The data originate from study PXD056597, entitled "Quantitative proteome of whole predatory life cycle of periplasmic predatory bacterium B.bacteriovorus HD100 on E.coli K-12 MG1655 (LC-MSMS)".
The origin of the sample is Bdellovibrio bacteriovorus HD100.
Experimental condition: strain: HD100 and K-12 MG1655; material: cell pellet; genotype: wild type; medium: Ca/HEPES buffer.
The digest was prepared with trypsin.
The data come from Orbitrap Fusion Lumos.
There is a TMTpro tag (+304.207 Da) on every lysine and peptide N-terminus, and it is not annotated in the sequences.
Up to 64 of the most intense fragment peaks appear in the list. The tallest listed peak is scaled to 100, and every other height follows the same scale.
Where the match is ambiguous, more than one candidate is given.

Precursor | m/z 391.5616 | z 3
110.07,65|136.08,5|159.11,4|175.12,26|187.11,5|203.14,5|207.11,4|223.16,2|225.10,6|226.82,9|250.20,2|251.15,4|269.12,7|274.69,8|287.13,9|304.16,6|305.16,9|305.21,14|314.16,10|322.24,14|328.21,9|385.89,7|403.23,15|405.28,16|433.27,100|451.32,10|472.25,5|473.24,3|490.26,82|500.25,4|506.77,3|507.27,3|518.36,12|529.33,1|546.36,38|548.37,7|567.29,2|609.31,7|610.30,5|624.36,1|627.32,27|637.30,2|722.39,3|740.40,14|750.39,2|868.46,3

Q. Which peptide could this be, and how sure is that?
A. QLHSVER, probability 99%

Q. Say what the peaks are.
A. b1 433.27, y4 490.26, imm(H) 110.07, b2 546.36, y5 627.32, y1 175.12, a1 405.28, y3 403.23, whole tag 305.21, y6 740.40, a2 518.36, y5(2+) 314.16, y2-17 287.13, y5-18(2+) 305.16, y5-18 609.31, HS internal 225.10, y2 304.16, SV internal 187.11, y4-18 472.25, SV-28 internal 159.11, LH internal 251.15, y4-17 473.24, y6-18 722.39, LH-28 internal 223.16, b2-17 529.33

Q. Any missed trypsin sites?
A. No.

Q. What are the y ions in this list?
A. y1, y2, y3, y4, y5 and y6.